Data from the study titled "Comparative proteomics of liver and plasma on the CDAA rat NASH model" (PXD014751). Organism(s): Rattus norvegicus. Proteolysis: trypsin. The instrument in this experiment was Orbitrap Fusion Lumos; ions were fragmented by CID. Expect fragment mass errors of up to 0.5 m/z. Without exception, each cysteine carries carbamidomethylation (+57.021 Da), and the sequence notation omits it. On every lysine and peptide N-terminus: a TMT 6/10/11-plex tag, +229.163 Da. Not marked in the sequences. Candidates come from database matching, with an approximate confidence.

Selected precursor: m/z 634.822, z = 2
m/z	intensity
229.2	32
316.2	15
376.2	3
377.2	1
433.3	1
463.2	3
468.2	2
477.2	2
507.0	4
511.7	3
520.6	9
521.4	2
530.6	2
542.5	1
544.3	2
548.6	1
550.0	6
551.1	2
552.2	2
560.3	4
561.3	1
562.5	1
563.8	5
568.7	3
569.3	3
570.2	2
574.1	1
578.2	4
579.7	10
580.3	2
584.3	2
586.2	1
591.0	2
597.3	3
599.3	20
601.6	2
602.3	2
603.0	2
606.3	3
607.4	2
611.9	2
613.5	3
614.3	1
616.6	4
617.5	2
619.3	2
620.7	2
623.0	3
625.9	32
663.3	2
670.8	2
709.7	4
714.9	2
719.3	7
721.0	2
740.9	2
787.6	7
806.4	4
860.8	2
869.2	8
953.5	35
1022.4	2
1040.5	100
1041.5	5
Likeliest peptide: DTCLSFSPL - 99%
Modified residues: only the fixed ones | Matched intensity: 59% | Bond coverage: 5 of 8 | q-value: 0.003 | Cleavage: one end was not made by the enzyme | Order not shown by the fragments: D1-C3, P8-L9
Peak identities: 229.2 = y2, 316.2 = y3, 463.2 = y4, 606.3 = b3, 719.3 = b4, 806.4 = b5, 953.5 = b6, 1040.5 = b7, 1022.4 = b7-H2O, 625.9 = prec-H2O²⁺, 1041.5 = b7 isotope